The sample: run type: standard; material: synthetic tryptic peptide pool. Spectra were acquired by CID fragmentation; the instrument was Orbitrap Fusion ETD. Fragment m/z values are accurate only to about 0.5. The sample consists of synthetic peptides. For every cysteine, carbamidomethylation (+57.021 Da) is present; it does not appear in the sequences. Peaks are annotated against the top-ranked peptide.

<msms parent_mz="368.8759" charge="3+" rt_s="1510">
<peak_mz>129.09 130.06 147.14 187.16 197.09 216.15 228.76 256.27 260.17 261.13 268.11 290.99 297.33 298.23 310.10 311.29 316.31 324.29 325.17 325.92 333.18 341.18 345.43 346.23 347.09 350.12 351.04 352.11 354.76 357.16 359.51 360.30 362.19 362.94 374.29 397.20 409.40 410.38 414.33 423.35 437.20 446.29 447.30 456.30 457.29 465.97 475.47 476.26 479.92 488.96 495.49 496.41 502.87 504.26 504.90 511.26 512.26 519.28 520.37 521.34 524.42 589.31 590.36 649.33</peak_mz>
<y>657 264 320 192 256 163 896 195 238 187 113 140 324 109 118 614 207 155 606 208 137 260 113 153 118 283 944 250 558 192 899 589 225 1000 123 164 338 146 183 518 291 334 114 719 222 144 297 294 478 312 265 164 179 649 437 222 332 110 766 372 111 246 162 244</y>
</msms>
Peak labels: 147.14 = y1+ +K | 260.17 = y2+ +L | 359.51 = y3+ +V | 456.30 = y4+ +P | 297.33 = y5++ +H | 354.76 = y6++ +D | 504.26 = y9++ +GIE | 268.11 = b3+ +PGI | 397.20 = b4+ +E | 512.26 = b5+ +D | 649.33 = b6+ +H | 325.17 = b6++ | 423.35 = b8++ +PV | 479.92 = b9++ +L | 129.09 = y1-H2O+ | 362.94 = parent-H2O+++ | 457.29 = y4+ isotope
Call: PGIEDHPVLK
Confidence in the match: high
PTMs: none; Chemical formula: C50H81N13O15; Backbone bonds with an ion: 8 of 9; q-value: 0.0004; Neutral mass: 1103.606 Da